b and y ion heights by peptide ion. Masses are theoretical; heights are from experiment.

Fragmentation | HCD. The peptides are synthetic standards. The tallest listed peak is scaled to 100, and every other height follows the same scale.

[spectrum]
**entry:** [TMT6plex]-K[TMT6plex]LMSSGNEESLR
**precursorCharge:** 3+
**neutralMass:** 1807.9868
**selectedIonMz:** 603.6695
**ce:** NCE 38
175.119 / 100.00 (y1+); 288.203 / 10.00 (y2+);
294.218 / 37.01 (b1++); 350.760 / 28.00 (b2++);
375.235 / 40.99 (y3+); 416.280 / 28.00 (b3++);
459.796 / 16.00 (b4++); 503.312 / 12.00 (b5++);
504.278 / 21.00 (y4+); 531.823 / 12.00 (b6++);
587.428 / 10.00 (b1+); 588.844 / 40.99 (b7++);
653.365 / 49.00 (b8++); 700.512 / 6.00 (b2+);
717.887 / 52.00 (b9++); 761.403 / 22.00 (b10++);
804.385 / 13.00 (y7+); 817.945 / 17.00 (b11++);
891.417 / 13.00 (y8+); 978.449 / 25.00 (y9+);
1109.489 / 13.00 (y10+); 1222.573 / 17.00 (y11+)

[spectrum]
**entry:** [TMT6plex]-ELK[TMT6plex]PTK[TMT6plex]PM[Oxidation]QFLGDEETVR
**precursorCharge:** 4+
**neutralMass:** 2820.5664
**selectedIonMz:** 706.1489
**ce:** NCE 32
175.119 / 75.00 (y1+); 375.235 / 25.00 (y3+);
415.281 / 75.00 (b3++); 462.309 / 50.00 (b6+++);
504.278 / 25.00 (y4+); 586.358 / 25.00 (b9+++);
633.320 / 75.00 (y5+); 635.381 / 50.00 (b10+++);
673.076 / 50.00 (b11+++); 692.960 / 25.00 (b6++);
730.425 / 100.00 (b13+++); 773.439 / 50.00 (b14+++);
805.369 / 75.00 (y7+); 816.453 / 50.00 (b15+++);
850.136 / 25.00 (b16+++); 918.453 / 50.00 (y8+);
997.017 / 25.00 (y15++)

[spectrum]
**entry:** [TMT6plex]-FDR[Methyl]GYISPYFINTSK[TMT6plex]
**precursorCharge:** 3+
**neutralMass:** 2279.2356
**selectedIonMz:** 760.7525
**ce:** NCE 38
331.695 / 3.00 (b3++); 360.206 / 3.00 (b4++);
376.276 / 35.01 (y1+); 377.239 / 3.00 (b1+);
441.737 / 11.00 (b5++); 463.308 / 58.01 (y2+);
492.266 / 13.00 (b2+); 498.279 / 11.00 (b6++);
541.795 / 37.99 (b7++); 564.355 / 52.98 (y3+);
590.322 / 21.00 (b8++); 643.353 / 2.00 (y9++);
662.382 / 7.00 (b3+); 671.853 / 87.01 (b9++);
678.398 / 100.00 (y4+); 745.388 / 50.98 (b10++);
791.482 / 37.99 (y5+); 801.930 / 8.00 (b11++);
858.951 / 5.00 (b12++); 882.467 / 5.00 (b5+);
938.551 / 20.00 (y6+); 995.551 / 6.00 (b6+);
1082.583 / 15.00 (b7+); 1101.614 / 5.00 (y7+);
1198.667 / 6.00 (y8+); 1342.699 / 16.00 (b9+);
1489.768 / 8.00 (b10+)

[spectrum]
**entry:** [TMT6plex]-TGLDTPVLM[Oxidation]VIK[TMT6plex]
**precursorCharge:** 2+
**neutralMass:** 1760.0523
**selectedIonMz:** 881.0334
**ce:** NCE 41
331.218 / 13.00 (b1+); 376.276 / 48.00 (y1+);
388.239 / 20.00 (b2+); 489.360 / 26.00 (y2+);
501.323 / 15.00 (b3+); 588.428 / 13.00 (y3+);
616.350 / 100.00 (b4+); 717.398 / 33.01 (b5+);
735.464 / 1.00 (y4+); 814.451 / 6.00 (b6+);
848.548 / 2.00 (y5+); 913.519 / 27.00 (b7+);
1026.603 / 14.00 (b8+); 1173.639 / 2.00 (b9+)

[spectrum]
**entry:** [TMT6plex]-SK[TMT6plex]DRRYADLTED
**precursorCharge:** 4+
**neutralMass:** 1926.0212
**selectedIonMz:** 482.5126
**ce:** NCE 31
134.045 / 39.99 (y1+); 263.087 / 5.00 (y2+);
364.135 / 2.00 (y3+); 367.901 / 2.00 (b5+++);
395.247 / 18.99 (b3++); 445.935 / 2.00 (b7+++);
477.219 / 2.00 (y4+); 484.277 / 79.98 (b8+++);
521.972 / 22.00 (b9+++); 555.654 / 56.98 (b10+++);
569.778 / 7.00 (y9++); 598.669 / 100.00 (b11+++);
782.454 / 2.00 (b9++); 789.487 / 3.00 (b3+)

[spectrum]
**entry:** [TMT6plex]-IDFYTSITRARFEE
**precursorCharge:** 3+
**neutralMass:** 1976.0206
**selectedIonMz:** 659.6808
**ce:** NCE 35
148.060 / 18.01 (y1+); 343.254 / 17.00 (b1+);
404.209 / 4.00 (y6++); 424.171 / 3.00 (y3+);
454.733 / 6.00 (y7++); 458.281 / 79.00 (b2+);
511.275 / 6.00 (y8++); 554.791 / 7.00 (y9++);
580.273 / 5.00 (y4+); 605.350 / 100.00 (b3+);
651.310 / 23.00 (y5+); 663.866 / 14.00 (b9++);
686.846 / 9.00 (y11++); 699.385 / 4.00 (b10++);
760.381 / 64.01 (y12++); 768.413 / 37.01 (b4+);
817.894 / 25.00 (y13++); 869.461 / 10.00 (b5+);
908.458 / 3.00 (y7+); 956.493 / 14.00 (b6+)

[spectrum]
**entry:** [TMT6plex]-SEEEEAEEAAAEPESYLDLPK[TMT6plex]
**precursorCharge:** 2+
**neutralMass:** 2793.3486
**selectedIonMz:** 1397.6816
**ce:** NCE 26
317.202 / 3.00 (b1+); 376.276 / 11.00 (y1+);
446.245 / 5.00 (b2+); 473.328 / 100.00 (y2+);
575.287 / 7.00 (b3+); 586.413 / 99.02 (y3+);
701.440 / 17.00 (y4+); 704.330 / 9.00 (b4+);
814.524 / 11.00 (y5+); 833.373 / 14.00 (b5+);
904.410 / 10.00 (b6+); 977.587 / 5.00 (y6+);
1033.452 / 18.01 (b7+); 1064.619 / 11.00 (y7+);
1162.495 / 18.99 (b8+); 1233.532 / 21.00 (b9+);
1290.714 / 62.99 (y9+); 1304.569 / 22.00 (b10+);
1375.606 / 23.00 (b11+); 1419.757 / 13.00 (y10+);
1490.794 / 10.00 (y11+); 1504.649 / 48.00 (b12+);
1561.831 / 7.00 (y12+); 1632.868 / 6.00 (y13+);
1730.744 / 2.00 (b14+); 1761.911 / 2.00 (y14+)

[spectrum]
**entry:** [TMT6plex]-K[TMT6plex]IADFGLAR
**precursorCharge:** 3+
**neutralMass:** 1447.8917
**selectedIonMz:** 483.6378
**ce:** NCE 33
175.119 / 37.01 (y1+); 294.218 / 17.00 (b1++);
350.760 / 12.00 (b2++); 386.278 / 12.00 (b3++);
416.262 / 6.00 (y4+); 443.792 / 100.00 (b4++);
517.326 / 10.00 (b5++); 545.837 / 68.99 (b6++);
563.330 / 60.01 (y5+); 602.379 / 50.98 (b7++);
637.897 / 35.01 (b8++); 678.357 / 8.00 (y6+);
749.394 / 8.00 (y7+); 862.478 / 7.00 (y8+);
1090.666 / 3.00 (b6+)

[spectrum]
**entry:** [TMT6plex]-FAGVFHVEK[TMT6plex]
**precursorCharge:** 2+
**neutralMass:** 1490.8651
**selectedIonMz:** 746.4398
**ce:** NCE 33
371.226 / 3.00 (y4++); 376.276 / 68.02 (y1+);
377.239 / 38.99 (b1+); 444.750 / 6.00 (b6++);
448.276 / 29.00 (b2+); 505.318 / 79.00 (y2+);
558.324 / 12.00 (y8++); 558.806 / 4.00 (b8++);
604.387 / 91.99 (y3+); 741.446 / 54.00 (y4+);
751.434 / 39.99 (b5+); 888.514 / 100.00 (y5+);
987.582 / 37.99 (y6+); 1044.604 / 34.01 (y7+);
1115.641 / 37.01 (y8+); 1116.604 / 35.01 (b8+)

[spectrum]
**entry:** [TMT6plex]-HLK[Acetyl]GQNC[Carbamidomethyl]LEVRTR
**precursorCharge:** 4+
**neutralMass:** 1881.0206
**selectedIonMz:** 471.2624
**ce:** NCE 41
175.119 / 17.00 (y1+); 184.118 / 6.00 (b1++);
266.172 / 20.00 (y4++); 276.167 / 8.00 (y2+);
325.713 / 4.00 (b3++); 330.693 / 4.00 (y5++);
354.224 / 4.00 (b4++); 367.229 / 100.00 (b1+);
387.235 / 4.00 (y6++); 418.253 / 2.00 (b5++);
432.268 / 1.00 (y3+); 467.250 / 9.00 (y7++);
475.274 / 3.00 (b6++); 480.313 / 24.00 (b2+);
524.272 / 15.00 (y8++); 531.336 / 6.00 (y4+);
555.290 / 1.00 (b7++); 588.301 / 7.00 (y9++);
616.812 / 34.01 (y10++); 650.419 / 6.00 (b3+);
660.379 / 3.00 (y5+); 701.865 / 8.00 (y11++);
707.440 / 2.00 (b4+); 773.463 / 2.00 (y6+)